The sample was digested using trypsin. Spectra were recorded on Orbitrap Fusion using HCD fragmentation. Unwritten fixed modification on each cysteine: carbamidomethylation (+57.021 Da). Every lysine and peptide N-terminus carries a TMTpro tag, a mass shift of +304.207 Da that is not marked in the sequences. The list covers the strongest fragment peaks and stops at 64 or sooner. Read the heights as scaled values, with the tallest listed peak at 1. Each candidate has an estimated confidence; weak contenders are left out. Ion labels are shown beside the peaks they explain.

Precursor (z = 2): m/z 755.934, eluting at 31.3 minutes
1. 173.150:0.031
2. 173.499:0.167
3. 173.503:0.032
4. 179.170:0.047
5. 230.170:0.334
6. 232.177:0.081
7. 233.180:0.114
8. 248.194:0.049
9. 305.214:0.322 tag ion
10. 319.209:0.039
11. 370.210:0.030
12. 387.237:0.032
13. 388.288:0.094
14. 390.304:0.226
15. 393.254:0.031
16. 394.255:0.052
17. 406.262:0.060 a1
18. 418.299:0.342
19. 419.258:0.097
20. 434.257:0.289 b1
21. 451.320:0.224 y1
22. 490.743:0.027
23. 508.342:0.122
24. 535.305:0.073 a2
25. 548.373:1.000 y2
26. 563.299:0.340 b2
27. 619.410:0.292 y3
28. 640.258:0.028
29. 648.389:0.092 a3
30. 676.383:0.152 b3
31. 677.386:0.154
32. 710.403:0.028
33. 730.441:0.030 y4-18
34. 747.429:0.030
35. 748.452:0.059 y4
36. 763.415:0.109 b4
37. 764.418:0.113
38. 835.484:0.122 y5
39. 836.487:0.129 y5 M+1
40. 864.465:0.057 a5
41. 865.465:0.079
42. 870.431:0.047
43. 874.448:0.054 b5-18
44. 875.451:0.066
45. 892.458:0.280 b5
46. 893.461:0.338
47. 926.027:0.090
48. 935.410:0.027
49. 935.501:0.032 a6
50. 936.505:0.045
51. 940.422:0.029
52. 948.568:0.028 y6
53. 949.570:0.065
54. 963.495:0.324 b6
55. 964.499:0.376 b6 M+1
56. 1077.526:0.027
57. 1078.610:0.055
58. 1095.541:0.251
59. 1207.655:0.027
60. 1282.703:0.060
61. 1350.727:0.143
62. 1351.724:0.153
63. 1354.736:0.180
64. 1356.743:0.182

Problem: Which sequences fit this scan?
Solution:
1. EEISEAPK: 99%

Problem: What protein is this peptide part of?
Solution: SWI/SNF related, matrix associated, actin dependent regulator of chromatin, subfamily c, member 2 (Smarcc2, D4A510), residues 819 to 826.